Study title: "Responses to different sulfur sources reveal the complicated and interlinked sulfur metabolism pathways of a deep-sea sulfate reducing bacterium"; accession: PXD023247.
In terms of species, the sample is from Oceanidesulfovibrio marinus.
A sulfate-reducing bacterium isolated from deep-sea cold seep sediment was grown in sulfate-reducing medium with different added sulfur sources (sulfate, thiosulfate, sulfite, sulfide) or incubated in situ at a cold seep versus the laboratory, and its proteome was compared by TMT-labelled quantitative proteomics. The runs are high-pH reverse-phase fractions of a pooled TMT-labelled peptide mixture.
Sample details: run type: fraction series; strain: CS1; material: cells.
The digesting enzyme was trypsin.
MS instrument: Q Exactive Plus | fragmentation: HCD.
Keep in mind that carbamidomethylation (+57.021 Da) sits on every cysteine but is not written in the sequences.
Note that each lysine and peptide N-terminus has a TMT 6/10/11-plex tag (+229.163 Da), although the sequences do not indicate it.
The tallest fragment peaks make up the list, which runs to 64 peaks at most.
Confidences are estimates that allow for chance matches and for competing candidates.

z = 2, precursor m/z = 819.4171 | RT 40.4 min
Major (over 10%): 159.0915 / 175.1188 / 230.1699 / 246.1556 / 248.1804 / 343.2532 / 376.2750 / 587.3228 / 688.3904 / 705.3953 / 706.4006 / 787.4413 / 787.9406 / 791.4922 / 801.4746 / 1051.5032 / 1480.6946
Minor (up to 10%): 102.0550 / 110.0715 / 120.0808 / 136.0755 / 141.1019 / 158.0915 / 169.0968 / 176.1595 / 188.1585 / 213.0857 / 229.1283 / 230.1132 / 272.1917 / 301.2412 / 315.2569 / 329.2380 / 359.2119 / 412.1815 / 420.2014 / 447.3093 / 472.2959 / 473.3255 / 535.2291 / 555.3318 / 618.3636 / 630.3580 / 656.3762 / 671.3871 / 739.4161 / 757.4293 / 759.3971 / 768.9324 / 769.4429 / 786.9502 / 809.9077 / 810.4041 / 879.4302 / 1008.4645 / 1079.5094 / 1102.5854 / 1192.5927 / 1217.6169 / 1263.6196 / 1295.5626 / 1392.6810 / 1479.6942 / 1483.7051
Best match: LEDYEEALAEAR
Match confidence: very high
PTMs: only the fixed ones
Molecular formula: C68[13C]4H113N16[15N]O26
Precursor mass error: +3.0 ppm
Explained intensity: 36%
Backbone bonds with an ion: 10 of 11
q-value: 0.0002
Taxon: Oceanidesulfovibrio marinus
Ion assignments: {"intact tag": 230.1699, "y2": 246.1556, "y1": 175.1188, "b3": 587.3228, "y9": 1051.5032, "b1": 343.2532, "immonium Y": 136.0755, "b7": 1079.5094, "b2": 472.2959, "precursor-H2O²⁺": 810.4041, "b5": 879.4302, "b8": 1192.5927, "y6": 630.3580, "y2-NH3": 229.1283, "b10": 1392.6810, "b6": 1008.4645, "y11": 1295.5626, "y7": 759.3971, "a1": 315.2569, "y1-NH3": 158.0915, "b9": 1263.6196, "immonium E": 102.0550}